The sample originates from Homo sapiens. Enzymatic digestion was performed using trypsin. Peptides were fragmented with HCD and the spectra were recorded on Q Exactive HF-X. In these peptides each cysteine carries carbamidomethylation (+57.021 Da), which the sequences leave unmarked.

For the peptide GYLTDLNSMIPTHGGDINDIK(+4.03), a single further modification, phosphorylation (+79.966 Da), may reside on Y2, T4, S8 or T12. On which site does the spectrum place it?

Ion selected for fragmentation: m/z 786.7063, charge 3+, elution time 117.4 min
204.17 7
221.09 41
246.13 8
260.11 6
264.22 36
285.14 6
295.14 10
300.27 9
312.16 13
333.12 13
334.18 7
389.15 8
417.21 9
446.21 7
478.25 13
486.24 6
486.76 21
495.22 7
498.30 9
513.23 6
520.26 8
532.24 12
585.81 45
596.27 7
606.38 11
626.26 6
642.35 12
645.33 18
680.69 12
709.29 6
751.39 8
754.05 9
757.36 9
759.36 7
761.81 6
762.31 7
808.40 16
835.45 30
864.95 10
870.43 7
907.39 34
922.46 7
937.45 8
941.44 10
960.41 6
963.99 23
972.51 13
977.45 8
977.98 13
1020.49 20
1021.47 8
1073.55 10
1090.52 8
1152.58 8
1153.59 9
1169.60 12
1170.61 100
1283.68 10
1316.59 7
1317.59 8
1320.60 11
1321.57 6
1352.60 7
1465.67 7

It sits on T4: GYLT(+79.97)DLNSMIPTHGGDINDIK(+4.03). The modification must be on T4, not on Y2, to fit b(2) at 221.09 and b(3) at 334.18. T4, not S8, is consistent with y(14)(2+) at 751.39, y(15)(2+) at 808.40 and y(16)(2+) at 864.95. The evidence from y(11)(2+) at 585.81, y(15)(2+) at 808.40 and y(11) at 1170.61 fits T4 and not T12.

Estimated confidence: almost certain
Fragment annotation:
- b(2), 221.09
- y(2), 264.22
- NSM internal, 333.12
- b(3), 334.18
- b(4)-98, 417.21
- LNSM internal, 446.21
- y(9)-17(2+), 478.25
- y(9)(2+), 486.76
- b(5)-98, 532.24
- y(11)(2+), 585.81
- y(5), 606.38
- y(12)(2+), 642.35
- b(6)-98, 645.33
- y(14)(2+), 751.39
- precursor-98(3+), 754.05
- b(7)-98, 759.36
- y(15)(2+), 808.40
- y(8), 835.45
- y(16)(2+), 864.95
- y(17)(2+), 922.46
- b(18)-98(2+), 941.44
- y(18)-98(2+), 963.99
- y(9), 972.51
- b(9)-98, 977.45
- y(10), 1073.55
- b(10)-98, 1090.52
- y(11)-17, 1153.59
- y(11), 1170.61
- y(12), 1283.68